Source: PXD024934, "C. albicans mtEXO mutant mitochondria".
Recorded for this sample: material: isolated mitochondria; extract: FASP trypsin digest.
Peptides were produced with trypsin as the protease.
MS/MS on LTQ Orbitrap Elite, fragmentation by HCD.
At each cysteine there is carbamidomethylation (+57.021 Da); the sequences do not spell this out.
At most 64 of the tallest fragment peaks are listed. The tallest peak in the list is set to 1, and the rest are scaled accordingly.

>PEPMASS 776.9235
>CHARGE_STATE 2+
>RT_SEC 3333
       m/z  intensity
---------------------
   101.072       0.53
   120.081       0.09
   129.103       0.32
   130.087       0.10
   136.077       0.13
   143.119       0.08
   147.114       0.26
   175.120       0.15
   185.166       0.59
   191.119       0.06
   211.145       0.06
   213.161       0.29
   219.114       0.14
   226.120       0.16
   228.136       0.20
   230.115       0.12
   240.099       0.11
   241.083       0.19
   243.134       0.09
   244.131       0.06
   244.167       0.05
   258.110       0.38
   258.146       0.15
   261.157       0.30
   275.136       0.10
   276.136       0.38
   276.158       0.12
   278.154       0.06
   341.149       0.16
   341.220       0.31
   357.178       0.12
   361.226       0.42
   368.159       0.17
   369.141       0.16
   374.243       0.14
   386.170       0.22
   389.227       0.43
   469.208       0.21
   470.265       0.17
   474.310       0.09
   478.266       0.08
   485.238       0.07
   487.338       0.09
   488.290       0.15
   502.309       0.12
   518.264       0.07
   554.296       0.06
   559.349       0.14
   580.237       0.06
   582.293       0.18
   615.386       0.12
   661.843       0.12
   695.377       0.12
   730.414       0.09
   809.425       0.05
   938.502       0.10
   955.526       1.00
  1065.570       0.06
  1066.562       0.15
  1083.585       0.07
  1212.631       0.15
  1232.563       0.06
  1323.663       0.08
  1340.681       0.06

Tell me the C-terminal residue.
K, that is, lysine.

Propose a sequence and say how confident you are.
- IVQEQPQDQLLNK | 99%

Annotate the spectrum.
imm Q = 101.072 | y1-H2O = 129.103 | y1-NH3 = 130.087 | y1 = 147.114 | a2 = 185.166 | b2 = 213.161 | y2-NH3 = 244.131 | y2 = 261.157 | PQD internal = 341.149 | b3 = 341.220 | VQE internal = 357.178 | QEQ-H2O internal = 368.159 | y3 = 374.243 | QEQ internal = 386.170 | QPQD internal = 469.208 | b4 = 470.265 | y8++ = 478.266 | VQEQ internal = 485.238 | PQDQL internal = 582.293 | y5 = 615.386 | y11-H2O++ = 661.843 | b6 = 695.377 | y6 = 730.414 | y8-NH3 = 938.502 | y8 = 955.526 | y9-H2O = 1065.570 | y9-NH3 = 1066.562 | y9 = 1083.585 | y10 = 1212.631 | y11-NH3 = 1323.663 | y11 = 1340.681

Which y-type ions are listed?
y1, y2, y3, y5, y6, y8, y9, y10 and y11.

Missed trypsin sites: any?
No site was missed.

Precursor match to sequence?
The calculated value is m/z 776.9201, and the resulting error is +4.4 ppm.

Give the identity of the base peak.
The ion y8 accounts for m/z 955.526: the last 8 residues (PQDQLLNK), charge 1+.